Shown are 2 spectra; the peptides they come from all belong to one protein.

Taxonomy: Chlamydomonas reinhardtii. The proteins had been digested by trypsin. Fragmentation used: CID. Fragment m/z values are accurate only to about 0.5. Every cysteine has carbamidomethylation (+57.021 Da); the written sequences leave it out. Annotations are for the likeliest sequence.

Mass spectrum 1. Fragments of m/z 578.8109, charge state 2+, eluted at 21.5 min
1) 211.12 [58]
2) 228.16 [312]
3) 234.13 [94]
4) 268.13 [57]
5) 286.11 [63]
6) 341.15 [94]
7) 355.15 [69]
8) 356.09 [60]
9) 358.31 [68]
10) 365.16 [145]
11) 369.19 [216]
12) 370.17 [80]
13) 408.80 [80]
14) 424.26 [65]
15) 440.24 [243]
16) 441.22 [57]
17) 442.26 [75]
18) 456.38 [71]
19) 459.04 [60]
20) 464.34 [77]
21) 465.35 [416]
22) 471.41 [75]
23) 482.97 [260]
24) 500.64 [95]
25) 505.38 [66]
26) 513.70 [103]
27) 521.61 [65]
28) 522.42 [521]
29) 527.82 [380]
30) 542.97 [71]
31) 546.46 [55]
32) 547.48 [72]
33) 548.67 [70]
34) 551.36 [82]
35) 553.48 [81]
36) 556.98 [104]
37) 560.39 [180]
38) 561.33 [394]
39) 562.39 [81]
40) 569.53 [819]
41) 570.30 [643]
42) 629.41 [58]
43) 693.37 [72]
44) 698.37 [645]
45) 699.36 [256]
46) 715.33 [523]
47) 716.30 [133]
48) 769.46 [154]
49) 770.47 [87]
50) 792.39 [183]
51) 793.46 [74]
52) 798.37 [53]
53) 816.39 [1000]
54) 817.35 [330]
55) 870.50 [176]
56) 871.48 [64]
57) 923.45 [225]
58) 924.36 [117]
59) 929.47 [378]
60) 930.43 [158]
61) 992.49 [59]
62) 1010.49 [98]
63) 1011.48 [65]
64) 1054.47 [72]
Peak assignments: {"y7": 816.39, "precursor-H2O++": 569.53, "y6": 715.33, "y9++": 522.42, "y8++": 465.35, "b5-H2O": 561.33, "y8": 929.47, "y7 isotope": 817.35, "b2": 228.16, "b8": 923.45, "b7": 792.39, "y8 isotope": 930.43, "y3": 365.16, "y6 isotope": 716.30, "b8 isotope": 924.36, "b9": 1010.49, "y2": 234.13, "b3": 341.15, "a5": 551.36, "b5-H2O isotope": 562.39, "y7++": 408.80, "y4": 464.34, "b4": 442.26, "b7 isotope": 793.46, "b6": 693.37, "y6++": 358.31, "b9 isotope": 1011.48, "b4-H2O": 424.26, "b9-H2O": 992.49, "b2-NH3": 211.12, "y7-H2O": 798.37}
Sequence: LNITHNVMSK (99%)

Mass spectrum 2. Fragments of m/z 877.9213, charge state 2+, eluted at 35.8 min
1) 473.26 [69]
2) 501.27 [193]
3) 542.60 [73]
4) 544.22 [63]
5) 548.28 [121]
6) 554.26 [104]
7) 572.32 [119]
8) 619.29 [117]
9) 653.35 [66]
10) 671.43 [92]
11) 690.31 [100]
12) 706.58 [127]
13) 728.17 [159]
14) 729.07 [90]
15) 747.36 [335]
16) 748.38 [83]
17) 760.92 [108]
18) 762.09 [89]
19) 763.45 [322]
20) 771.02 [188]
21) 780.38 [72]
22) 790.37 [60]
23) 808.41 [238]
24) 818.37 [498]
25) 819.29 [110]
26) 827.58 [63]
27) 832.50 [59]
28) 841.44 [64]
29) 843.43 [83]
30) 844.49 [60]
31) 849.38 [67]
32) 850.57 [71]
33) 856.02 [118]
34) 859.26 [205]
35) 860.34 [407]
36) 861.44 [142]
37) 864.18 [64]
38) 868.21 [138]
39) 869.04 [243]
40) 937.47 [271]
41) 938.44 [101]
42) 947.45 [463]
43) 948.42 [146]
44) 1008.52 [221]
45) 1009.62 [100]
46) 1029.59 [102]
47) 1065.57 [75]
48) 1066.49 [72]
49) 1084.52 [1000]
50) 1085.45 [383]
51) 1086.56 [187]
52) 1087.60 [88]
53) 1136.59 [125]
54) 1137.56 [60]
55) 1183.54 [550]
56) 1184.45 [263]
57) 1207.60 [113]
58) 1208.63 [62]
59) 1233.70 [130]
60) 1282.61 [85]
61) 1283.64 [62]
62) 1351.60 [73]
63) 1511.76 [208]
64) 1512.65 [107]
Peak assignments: {"y11": 1084.52, "y12": 1183.54, "y9": 818.37, "y10": 947.45, "y11 isotope": 1085.45, "y8": 747.36, "b8": 937.47, "y12 isotope": 1184.45, "precursor-H2O++": 869.04, "b7": 808.41, "b9": 1008.52, "b15": 1511.76, "y15++": 771.02, "y10 isotope": 948.42, "y14++": 706.58, "b11": 1136.59, "y5": 548.28, "b5": 572.32, "y6": 619.29, "b12": 1207.60, "y9 isotope": 819.29, "b15 isotope": 1512.65, "b5-H2O": 554.26, "b8 isotope": 938.44, "y7": 690.31, "b9 isotope": 1009.62, "b6": 671.43, "y13": 1282.61, "y8 isotope": 748.38, "b10": 1065.57, "b14": 1351.60, "a7": 780.38, "b4": 473.26, "b6-H2O": 653.35, "y16++": 827.58, "a5": 544.22, "b12 isotope": 1208.63, "y13 isotope": 1283.64, "b7-H2O": 790.37, "b11 isotope": 1137.56}
Sequence: TLEEVVHEAGAASGCPK (99%)

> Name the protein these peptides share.
glutamine--tRNA ligase (CHLRE_14g614900v5, A0A2K3CXL9).

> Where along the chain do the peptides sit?
TLEEVVHEAGAASGCPK (37-53), LNITHNVMSK (509-518).

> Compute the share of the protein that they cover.
3%, that is 27 of 806 residues.